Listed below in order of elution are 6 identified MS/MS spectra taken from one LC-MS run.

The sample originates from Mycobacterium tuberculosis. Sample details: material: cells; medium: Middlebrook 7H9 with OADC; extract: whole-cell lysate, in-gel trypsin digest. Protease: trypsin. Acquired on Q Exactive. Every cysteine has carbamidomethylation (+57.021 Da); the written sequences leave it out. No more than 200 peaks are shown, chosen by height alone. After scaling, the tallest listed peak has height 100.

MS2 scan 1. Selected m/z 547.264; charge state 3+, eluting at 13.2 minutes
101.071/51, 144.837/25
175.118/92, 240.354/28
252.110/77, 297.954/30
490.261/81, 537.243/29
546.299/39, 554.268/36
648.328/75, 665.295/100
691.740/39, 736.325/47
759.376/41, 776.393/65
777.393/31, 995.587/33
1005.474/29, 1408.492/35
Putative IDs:
- NHVADQAQQSATVDR (prob. 99%)
Modified residues: none
Theoretical neutral mass: 1638.7710 Da
Explained intensity: 70%
Order taken from the database: N1-H2, V3-D5, S10-A11, T12-D14
Fragment matches:
101.071  imm. Q
175.118  y1
252.110  b2
490.261  y4
537.243  b5
648.328  y6
665.295  b6
736.325  b7
759.376  y7-NH3
776.393  y7
777.393  y7 M+1

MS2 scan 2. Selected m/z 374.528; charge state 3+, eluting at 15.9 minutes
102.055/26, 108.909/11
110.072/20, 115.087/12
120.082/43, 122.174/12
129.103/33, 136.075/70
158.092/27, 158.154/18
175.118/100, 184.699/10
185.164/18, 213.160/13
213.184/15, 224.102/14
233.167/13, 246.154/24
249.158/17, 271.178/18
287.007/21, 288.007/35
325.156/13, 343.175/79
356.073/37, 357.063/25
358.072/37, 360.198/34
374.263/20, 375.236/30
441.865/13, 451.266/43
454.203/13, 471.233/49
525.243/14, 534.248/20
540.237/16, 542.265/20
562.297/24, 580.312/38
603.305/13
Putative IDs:
- RADQAEYLR (prob. 99%)
Modified residues: none
Theoretical neutral mass: 1120.5625 Da
Explained intensity: 48%
Order taken from the database: R1-D3, Y7-L8
Fragment matches:
102.055  imm. E
136.075  imm. Y
158.092  y1-NH3
175.118  y1
271.178  y2-NH3
325.156  b3-H2O
343.175  b3
451.266  y3
454.203  b4-NH3
471.233  b4
525.243  b5-NH3
542.265  b5
562.297  y4-H2O
580.312  y4

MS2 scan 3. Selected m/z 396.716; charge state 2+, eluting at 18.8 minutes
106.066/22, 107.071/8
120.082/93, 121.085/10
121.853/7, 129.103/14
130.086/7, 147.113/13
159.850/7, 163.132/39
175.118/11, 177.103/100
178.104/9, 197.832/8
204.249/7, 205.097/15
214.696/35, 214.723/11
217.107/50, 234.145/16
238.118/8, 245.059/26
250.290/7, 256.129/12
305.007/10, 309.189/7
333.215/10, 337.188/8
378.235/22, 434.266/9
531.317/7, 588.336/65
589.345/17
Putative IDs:
- GFGPTVSK (prob. 99%)
Modified residues: none
Theoretical neutral mass: 791.4178 Da
Explained intensity: 56%
Order taken from the database: G1-F2
Fragment matches:
120.082  imm. F
121.085  imm. F M+1
129.103  y1-H2O
130.086  y1-NH3
147.113  y1
177.103  a2
178.104  a2 M+1
205.097  b2
234.145  y2
238.118  int GPT-H2O
256.129  int GPT
333.215  y3
434.266  y4
531.317  y5
588.336  y6

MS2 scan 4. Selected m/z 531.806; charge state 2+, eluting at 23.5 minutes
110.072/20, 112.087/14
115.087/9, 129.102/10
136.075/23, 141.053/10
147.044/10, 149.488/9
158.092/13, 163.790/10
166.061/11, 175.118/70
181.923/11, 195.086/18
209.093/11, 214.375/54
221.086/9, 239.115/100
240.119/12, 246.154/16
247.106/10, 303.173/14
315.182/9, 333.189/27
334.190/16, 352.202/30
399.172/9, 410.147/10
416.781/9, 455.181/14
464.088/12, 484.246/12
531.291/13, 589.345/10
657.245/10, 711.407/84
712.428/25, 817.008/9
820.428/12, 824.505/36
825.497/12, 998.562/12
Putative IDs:
- THLPIPSAAR (prob. 90%)
Modified residues: none
Theoretical neutral mass: 1061.5982 Da
Explained intensity: 49%
Order taken from the database: T1-H2, P4-A8
Fragment matches:
110.072  imm. H
112.087  imm. R-NH3
158.092  y1-NH3
175.118  y1
239.115  b2
240.119  b2 M+1
246.154  y2
352.202  b3
484.246  y5-NH3
711.407  y7
824.505  y8

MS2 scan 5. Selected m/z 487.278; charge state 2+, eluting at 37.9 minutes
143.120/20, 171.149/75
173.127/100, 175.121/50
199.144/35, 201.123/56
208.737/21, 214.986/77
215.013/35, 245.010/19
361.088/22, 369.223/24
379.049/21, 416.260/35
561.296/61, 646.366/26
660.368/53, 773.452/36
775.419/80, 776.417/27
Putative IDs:
- VVEMVGALR (prob. 99%)
Modified residues: none
Theoretical neutral mass: 972.5426 Da
Explained intensity: 38%
Order taken from the database: M4-V5, G6-L8
Fragment matches:
171.149  a2
175.121  y1
199.144  b2
416.260  y4
646.366  y6
775.419  y7
776.417  y7 M+1

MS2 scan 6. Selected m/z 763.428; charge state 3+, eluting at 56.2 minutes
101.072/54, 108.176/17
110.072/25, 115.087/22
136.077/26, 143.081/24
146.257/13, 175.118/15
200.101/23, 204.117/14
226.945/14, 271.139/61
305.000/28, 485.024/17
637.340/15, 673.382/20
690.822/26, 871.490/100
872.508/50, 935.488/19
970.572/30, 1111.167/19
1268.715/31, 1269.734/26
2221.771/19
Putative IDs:
- AAQITGEVLHGQIVPTLANISR (prob. 90%)
Modified residues: none
Theoretical neutral mass: 2287.2648 Da
Explained intensity: 57%
Order taken from the database: I4-H10, G11-I13, P15-S21
Fragment matches:
101.072  imm. Q
110.072  imm. H
115.087  a2
143.081  b2
175.118  y1
200.101  int AQ
271.139  b3
673.382  y19^3
871.490  y8
970.572  y9
1268.715  y12